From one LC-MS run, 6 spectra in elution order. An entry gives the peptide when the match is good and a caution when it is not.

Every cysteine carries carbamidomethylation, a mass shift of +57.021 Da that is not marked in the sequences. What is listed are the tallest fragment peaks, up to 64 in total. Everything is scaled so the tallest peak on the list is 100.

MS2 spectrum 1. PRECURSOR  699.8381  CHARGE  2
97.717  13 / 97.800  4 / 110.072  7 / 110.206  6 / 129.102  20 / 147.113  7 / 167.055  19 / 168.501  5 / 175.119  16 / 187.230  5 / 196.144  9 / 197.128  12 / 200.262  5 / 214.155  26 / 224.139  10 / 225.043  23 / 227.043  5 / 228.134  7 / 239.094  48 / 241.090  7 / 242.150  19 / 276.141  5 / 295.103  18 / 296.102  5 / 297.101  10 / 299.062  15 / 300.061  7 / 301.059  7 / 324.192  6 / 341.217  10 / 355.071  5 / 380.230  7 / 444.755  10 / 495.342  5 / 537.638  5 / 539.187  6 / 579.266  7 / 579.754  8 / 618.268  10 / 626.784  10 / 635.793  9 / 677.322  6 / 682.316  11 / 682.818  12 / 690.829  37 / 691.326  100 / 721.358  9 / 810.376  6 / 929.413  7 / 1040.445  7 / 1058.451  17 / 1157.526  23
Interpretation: QLVEADKCGTQK, carrying a sodium ion in place of a proton (+21.982 Da) at an undetermined site, possible, 40%; or something else, possible, 60%
Fragment matches:
691.326,p-NH3++
690.829,p-H2O++
214.155,a2
1157.526,y10
129.102,y1-H2O
242.150,b2
1058.451,y9
224.139,b2-H2O
618.268,b11-NH3++
626.784,b11++
341.217,b3
1040.445,y9-H2O
929.413,y8
579.266,y10++
147.113,y1
324.192,b3-NH3

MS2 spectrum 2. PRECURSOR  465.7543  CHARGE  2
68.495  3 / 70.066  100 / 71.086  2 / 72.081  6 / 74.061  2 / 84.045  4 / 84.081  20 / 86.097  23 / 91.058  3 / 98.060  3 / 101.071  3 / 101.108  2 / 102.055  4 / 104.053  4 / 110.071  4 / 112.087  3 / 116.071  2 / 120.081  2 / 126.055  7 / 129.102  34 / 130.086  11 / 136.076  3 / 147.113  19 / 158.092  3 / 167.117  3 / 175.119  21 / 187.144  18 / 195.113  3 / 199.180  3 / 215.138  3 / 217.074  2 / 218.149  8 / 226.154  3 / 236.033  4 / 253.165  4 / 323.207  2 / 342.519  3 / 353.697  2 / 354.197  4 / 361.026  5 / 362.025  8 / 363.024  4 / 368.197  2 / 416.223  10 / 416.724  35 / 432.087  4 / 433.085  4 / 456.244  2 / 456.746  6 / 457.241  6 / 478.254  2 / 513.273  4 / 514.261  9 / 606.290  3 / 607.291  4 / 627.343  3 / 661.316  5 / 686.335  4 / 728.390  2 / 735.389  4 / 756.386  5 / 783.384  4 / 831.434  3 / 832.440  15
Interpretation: LREDLER, possible, 55%; or something else, possible, 45%
Fragment matches:
86.097,Imm-L/I
175.119,y1
514.261,b4
457.241,p-NH3++
456.746,p-H2O++
756.386,b6
661.316,y5
253.165,b2-NH3
102.055,Imm-E
84.045,Imm-E-H2O
627.343,b5
112.087,Imm-R-NH3
158.092,y1-NH3
728.390,a6

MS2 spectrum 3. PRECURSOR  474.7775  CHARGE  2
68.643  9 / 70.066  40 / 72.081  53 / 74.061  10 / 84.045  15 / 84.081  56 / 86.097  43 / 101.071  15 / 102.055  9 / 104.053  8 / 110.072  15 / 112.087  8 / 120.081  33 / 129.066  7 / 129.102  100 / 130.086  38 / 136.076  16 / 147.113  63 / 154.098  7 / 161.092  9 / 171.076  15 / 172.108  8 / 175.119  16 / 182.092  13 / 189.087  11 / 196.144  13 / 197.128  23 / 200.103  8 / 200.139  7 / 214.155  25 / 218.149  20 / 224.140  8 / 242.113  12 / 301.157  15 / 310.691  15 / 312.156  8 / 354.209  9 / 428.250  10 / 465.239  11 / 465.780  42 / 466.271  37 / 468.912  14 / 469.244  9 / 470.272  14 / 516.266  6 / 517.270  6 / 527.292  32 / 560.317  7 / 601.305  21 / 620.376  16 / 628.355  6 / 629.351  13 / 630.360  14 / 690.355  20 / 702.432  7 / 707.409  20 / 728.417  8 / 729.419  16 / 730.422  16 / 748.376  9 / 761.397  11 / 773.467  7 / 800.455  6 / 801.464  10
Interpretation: QISPTFKK, probable, 95%
Theoretical neutral mass: 947.5440 Da
Intensity explained: 51%
Cleavage: one end was not made by the enzyme
Fragment matches:
129.102,y1-H2O
147.113,y1
84.081,Imm-K-NH3
86.097,Imm-L/I
465.780,p-H2O++
70.066,Imm-P
130.086,y1-NH3
466.271,p-NH3++
120.081,Imm-F
214.155,a2
707.409,y6
620.376,y5
84.045,Imm-Q-NH3
101.071,a1
310.691,y5++
74.061,Imm-T
354.209,y6++
224.140,b2-H2O
312.156,b3-NH3

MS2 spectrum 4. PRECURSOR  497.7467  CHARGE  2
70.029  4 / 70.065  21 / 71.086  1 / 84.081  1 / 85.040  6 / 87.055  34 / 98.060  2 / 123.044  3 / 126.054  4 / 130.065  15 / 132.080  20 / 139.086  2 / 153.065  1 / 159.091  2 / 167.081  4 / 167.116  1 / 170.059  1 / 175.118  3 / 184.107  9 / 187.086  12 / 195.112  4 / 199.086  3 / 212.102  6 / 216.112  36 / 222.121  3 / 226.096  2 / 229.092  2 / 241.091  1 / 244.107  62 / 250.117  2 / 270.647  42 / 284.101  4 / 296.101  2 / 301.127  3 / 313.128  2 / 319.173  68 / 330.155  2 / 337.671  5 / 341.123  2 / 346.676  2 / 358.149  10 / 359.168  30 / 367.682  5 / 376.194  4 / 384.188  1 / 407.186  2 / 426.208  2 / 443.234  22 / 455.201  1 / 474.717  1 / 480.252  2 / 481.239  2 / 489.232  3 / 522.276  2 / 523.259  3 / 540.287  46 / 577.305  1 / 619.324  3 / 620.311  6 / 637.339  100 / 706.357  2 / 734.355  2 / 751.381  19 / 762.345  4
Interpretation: GWNPPPGNR, confident, 99%
Theoretical neutral mass: 993.4781 Da
Intensity explained: 78%
Cleavage: one end was not made by the enzyme
Fragment matches:
637.339,y6
319.173,y6++
244.107,b2
540.287,y5
270.647,y5++
216.112,a2
87.055,Imm-N
443.234,y4
70.065,Imm-P
751.381,y7
358.149,b3
184.107,internal NP-CO
212.102,internal NP
620.311,y6-NH3
367.682,y7-NH3++
376.194,y7++
195.112,internal PP
222.121,y4++
523.259,y5-NH3
489.232,p-NH3++
301.127,internal WN
175.118,y1
734.355,y7-NH3
159.091,Imm-W
330.155,a3
426.208,y4-NH3
341.123,b3-NH3
226.096,b2-H2O
167.116,internal PP-CO
455.201,b4

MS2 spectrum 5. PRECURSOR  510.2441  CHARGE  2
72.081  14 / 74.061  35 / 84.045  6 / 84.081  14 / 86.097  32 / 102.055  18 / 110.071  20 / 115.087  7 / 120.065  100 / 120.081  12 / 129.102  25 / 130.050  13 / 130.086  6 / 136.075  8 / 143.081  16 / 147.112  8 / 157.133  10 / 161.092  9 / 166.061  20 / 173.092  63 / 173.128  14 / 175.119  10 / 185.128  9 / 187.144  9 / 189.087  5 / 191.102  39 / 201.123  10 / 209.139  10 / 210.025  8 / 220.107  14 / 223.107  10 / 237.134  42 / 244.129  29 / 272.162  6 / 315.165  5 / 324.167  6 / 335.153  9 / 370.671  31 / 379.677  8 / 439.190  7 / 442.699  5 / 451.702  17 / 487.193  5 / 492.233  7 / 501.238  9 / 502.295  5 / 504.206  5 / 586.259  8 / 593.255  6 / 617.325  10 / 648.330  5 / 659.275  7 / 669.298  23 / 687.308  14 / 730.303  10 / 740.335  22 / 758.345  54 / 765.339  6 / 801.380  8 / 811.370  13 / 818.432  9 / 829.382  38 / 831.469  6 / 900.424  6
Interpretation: VHSDFTAAAT, confident, 99%
Theoretical neutral mass: 1018.4720 Da
Intensity explained: 68%
Cleavage: one end was not made by the enzyme
Fragment matches:
120.065,y1
173.092,y2-H2O
758.345,b7
237.134,b2
191.102,y2
829.382,b8
74.061,Imm-T
370.671,b7-H2O++
244.129,y3-H2O
669.298,b6-H2O
740.335,b7-H2O
110.071,Imm-H
102.055,y1-H2O
451.702,y9-H2O++
143.081,internal AA
687.308,b6
72.081,Imm-V
811.370,b8-H2O
120.081,Imm-F
209.139,a2
335.153,b6-H2O++
501.238,p-H2O++
379.677,b7++
586.259,b5
115.087,internal AA-CO
439.190,b4
324.167,b3
765.339,y8-H2O
900.424,b9
487.193,internal HSDF
315.165,y4-H2O

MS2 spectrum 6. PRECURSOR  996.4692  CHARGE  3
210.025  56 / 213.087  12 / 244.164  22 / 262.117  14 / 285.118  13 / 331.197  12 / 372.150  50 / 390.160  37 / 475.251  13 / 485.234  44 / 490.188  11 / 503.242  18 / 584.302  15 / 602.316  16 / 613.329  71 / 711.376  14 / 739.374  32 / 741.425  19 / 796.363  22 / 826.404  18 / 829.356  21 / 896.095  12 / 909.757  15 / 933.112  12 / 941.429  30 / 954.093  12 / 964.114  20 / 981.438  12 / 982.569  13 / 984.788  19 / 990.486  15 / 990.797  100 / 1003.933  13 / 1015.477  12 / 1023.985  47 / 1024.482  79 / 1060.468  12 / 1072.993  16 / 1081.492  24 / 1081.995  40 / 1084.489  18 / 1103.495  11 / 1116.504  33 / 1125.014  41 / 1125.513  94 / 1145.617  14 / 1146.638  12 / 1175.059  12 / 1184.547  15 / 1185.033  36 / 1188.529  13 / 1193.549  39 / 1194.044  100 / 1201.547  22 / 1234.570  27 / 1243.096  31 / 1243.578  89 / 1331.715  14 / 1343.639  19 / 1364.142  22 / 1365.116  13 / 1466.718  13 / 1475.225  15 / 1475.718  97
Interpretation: SSQSLVHSNGNTYLNWY[Phospho]LQKAGQSPK, possible, 60%; or SSQSLVHSNGNTY[Phospho]LNWYLQKAGQSPK, unlikely, 30%
Positional isomers that this scan does not fully resolve.
Fragment matches for the leading candidate:
990.797,p-NH3+++
1194.044,y20++ isotope
1125.513,y19++ isotope
1024.482,y17++
372.150,b4-H2O
485.234,b5-H2O
1125.014,y19++
1081.995,y18++ isotope
1193.549,y20++
390.160,b4
1185.033,y20-NH3++
1116.504,y19-NH3++
739.374,b7
1243.096,y21++
1234.570,y21-NH3++
1081.492,y18++
244.164,y2
826.404,b8
503.242,b5
602.316,b6
1184.547,y20-H2O++
584.302,b6-H2O
711.376,a7
285.118,b3-H2O
475.251,a5
1015.477,y17-H2O++
331.197,y3

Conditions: Species in the dataset: Homo sapiens and Mus musculus. Enzyme: trypsin. Instrument = Q Exactive.